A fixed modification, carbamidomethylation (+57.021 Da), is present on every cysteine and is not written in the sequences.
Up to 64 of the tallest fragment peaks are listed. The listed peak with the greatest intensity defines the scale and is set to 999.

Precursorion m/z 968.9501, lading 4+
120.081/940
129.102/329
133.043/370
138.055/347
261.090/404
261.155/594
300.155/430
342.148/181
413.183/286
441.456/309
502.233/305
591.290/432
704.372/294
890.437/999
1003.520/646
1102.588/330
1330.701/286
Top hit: EMVAALATCCTLSDEFACVDNLADLVLGELCGINK (90%)
PTMs: only the fixed ones | Elemental formula: C162H266N42O57S5 | Monoisotopic mass: 3871.7811 Da | Precursor mass error: -2.5 ppm | Share of listed intensity explained: 91% | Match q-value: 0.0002 | Source protein: Afamin, isoform CRA_c (Afm, A6KKF6) | Taxon: Rattus norvegicus | Stretches of unproven order: E1-M2, V3-A5, L6-A23, D24-L25, G28-E29, C31-I33, N34-K35
Assignments: imm(F) (120.08) | y1-H2O (129.10) | imm(C(cam)) (133.04) | b2 (261.09) | y2 (261.16) | internal-LAD (300.16) | b3-H2O (342.15) | b4-H2O (413.18) | b5 (502.23) | y5 (591.29) | y6 (704.37) | y8 (890.44) | y9 (1003.52) | y10 (1102.59) | y12 (1330.70)

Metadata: The sample analysed here came from Rattus norvegicus. Scent marks, urine or clitoral gland extracts diluted in 25 mM ammonium bicarbonate, in-solution trypsin digestion; nanoLC C18 (50 cm) 3-40% acetonitrile gradient, Q Exactive or Q Exactive HF, DDA top-10 HCD, label-free quantification. Recorded for this sample: method: nanoLC-MS/MS, data-dependent acquisition, label-free. enzyme=trypsin.